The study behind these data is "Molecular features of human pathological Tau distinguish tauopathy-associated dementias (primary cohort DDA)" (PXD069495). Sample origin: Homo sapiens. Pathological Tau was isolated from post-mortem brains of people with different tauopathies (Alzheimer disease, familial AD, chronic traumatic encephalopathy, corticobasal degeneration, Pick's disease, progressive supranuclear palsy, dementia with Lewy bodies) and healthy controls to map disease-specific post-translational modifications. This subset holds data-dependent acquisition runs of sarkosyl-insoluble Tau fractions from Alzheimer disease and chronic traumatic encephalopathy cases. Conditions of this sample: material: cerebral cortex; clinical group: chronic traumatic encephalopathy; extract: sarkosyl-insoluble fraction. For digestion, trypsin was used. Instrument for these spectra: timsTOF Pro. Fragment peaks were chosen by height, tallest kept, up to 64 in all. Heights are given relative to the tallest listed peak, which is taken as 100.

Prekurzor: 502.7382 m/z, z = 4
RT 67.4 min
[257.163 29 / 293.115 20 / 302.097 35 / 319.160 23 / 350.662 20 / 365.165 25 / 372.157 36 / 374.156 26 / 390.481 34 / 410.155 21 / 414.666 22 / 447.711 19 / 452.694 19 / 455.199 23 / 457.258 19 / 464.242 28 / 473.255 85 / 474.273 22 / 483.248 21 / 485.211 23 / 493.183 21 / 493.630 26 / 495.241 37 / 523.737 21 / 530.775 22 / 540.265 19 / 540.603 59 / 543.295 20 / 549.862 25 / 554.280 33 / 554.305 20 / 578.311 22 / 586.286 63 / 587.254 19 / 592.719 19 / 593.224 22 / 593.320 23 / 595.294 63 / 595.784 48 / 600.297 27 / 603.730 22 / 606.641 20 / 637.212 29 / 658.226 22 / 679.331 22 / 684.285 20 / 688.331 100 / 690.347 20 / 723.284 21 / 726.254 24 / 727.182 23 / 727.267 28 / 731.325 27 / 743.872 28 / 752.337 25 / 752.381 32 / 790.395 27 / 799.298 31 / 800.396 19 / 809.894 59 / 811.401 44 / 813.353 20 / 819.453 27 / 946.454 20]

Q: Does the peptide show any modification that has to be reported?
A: Yes, modified as follows: oxidation on M2.

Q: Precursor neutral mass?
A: Result 2006.924 Da; calc: (m/z − 1.00728) × 4.

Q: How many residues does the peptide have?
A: 14 residues.

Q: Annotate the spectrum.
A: {"473.255": "y6^2", "530.775": "y7^2 +D", "595.294": "y8^2 +E", "688.331": "y9^2 +W", "752.381": "y10^2 +K", "809.894": "y11^2 +D", "540.265": "y11^3", "457.258": "y3-NH3", "586.286": "y8-H2O^2", "679.331": "y9-H2O^2", "743.872": "y10-NH3^2", "372.157": "b3-H2O", "543.295": "int. IDKW"}

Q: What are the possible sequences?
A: EM(ox)IDKWEDRWEWLR
ID confidence: near certain, 99%
Could also be: n/a

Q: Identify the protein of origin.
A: Spectrin beta chain, non-erythrocytic 1 (SPTBN1, Q01082), residues 2001 to 2014.

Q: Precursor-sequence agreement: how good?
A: Theory gives m/z 502.7400; the error is then -3.6 ppm.